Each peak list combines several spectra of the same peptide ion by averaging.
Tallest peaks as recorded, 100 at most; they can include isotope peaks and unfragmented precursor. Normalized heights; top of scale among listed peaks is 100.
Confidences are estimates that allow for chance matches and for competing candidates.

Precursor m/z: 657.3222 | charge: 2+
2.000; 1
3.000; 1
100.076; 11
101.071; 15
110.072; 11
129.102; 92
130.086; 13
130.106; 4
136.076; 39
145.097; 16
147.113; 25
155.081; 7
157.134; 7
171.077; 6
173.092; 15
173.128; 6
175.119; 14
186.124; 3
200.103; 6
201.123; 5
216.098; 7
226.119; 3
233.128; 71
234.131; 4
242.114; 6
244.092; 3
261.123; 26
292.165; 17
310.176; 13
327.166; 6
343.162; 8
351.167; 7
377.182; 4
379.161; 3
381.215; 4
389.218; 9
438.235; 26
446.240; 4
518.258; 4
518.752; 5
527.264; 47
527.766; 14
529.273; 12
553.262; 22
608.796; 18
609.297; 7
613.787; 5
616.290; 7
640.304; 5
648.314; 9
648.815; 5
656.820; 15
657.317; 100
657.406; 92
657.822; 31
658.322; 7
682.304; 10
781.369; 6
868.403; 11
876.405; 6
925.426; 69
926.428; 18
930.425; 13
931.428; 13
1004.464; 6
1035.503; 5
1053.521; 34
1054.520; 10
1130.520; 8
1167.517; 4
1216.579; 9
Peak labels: {"129.102": "y1-H2O", "130.086": "y1-NH3", "130.106": "y1-H2O+i", "136.076": "immonium Y", "147.113": "y1", "186.124": "KG internal", "233.128": "a2", "234.131": "a2+i", "244.092": "N(+0.98)GA internal", "261.123": "b2", "292.165": "y2-H2O", "310.176": "y2", "381.215": "y3", "389.218": "b3", "438.235": "y4", "446.240": "b4", "518.258": "y10-H2O²⁺", "518.752": "y10-NH3²⁺", "527.264": "y10²⁺", "527.766": "y10²⁺+i", "553.262": "y5", "608.796": "y11²⁺", "609.297": "y11²⁺+i", "648.314": "p-H2O²⁺", "648.815": "p-H2O²⁺+i", "657.317": "p²⁺", "657.822": "p²⁺+i", "658.322": "p²⁺+2i", "682.304": "y6", "781.369": "y7", "868.403": "y8", "876.405": "b8", "925.426": "y9", "926.428": "y9+i", "1004.464": "b10", "1035.503": "y10-H2O", "1053.521": "y10", "1054.520": "y10+i", "1216.579": "y11"}
Putative peptide: PYKGSVEN(+0.98)GAYK
Est. probability: 99%
Mods: deamidation on N8; Monoisotopic mass: 1312.6299 Da; Intensity explained: 70%; Protein's organism: Escherichia coli; Stretches of unproven order: none

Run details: This one is from Escherichia coli. For these spectra the fragmentation method was HCD.